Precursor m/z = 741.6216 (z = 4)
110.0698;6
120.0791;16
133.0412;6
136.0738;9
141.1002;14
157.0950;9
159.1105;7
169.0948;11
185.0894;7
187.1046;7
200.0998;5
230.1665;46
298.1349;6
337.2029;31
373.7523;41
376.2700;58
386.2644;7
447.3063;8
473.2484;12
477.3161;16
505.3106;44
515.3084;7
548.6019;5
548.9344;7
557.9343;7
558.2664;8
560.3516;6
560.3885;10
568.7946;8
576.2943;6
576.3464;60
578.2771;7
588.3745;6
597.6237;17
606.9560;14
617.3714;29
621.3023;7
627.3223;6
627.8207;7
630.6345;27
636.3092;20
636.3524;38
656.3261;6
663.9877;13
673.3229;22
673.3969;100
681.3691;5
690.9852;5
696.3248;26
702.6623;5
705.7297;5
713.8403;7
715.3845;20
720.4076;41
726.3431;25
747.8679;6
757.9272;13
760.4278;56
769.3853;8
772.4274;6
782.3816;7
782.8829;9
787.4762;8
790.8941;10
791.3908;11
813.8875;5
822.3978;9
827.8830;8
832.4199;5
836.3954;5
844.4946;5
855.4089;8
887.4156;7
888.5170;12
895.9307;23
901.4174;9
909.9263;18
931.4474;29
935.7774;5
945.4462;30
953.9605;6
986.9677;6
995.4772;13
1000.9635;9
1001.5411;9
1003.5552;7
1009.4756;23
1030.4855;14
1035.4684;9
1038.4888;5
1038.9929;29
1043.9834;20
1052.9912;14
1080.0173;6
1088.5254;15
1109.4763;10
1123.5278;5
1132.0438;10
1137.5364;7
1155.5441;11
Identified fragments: imm(F) 120.08, imm(C(cam)) 133.04, imm(Y) 136.07, internal PA-CO 141.10, internal SP-CO 157.10, internal SV-CO 159.11, internal PA 169.09, internal SP 185.09, internal SV 187.10, internal AQ 200.10, intact tag 230.17, internal PAE 298.13, y4 2+ 337.20, y1 376.27, b1 386.26, y2 505.31, b12 3+ 557.93, b12 3+ M+1 558.27, y3 576.35, b8 2+ 578.28, b13 3+ 606.96, b14 3+ 630.63, b9 2+ 656.33, b15 3+ 673.32, y4 673.40, b11-NH3 2+ 747.87, y5 760.43, b12-NH3 2+ 827.88, b12 2+ 836.40, b13-NH3 2+ 901.42, b13 2+ 909.93, b14 2+ 945.45, y15-NH3 2+ 953.96, b15-NH3 2+ 1000.96, b15 2+ 1009.48, b16-H2O 2+ 1043.98, b16 2+ 1052.99, b8-H2O 1137.54, b8 1155.54
Proposed sequence: (tmt)-RYFGGTEDRLSC(cam)FAQSVSPAEK(tmt)
Confidence in the match: near certain, 99%
Chemical formula: C124[13C]8H205N33[15N]2O40S; Monoisotopic mass: 2962.5013 Da; Precursor mass error: -14.8 ppm; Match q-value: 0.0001; Source protein: Fascin (Fscn1, Q61553); Location: 110-131; Species: Mus musculus; Observed mass: 2962.457 Da; Order not fixed by the main ion series: Y2-D8, L10-C12

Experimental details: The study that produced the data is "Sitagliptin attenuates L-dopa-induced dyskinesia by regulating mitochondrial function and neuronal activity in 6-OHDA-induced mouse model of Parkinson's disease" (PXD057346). The sample originates from Mus musculus. Recorded for this sample: run type: fraction series; material: striatum; mixed conditions: vehicle + L-dopa and sitagliptin + L-dopa; fraction: fraction 01. Proteolysis was carried out with trypsin. These are HCD spectra acquired on Orbitrap Exploris 240.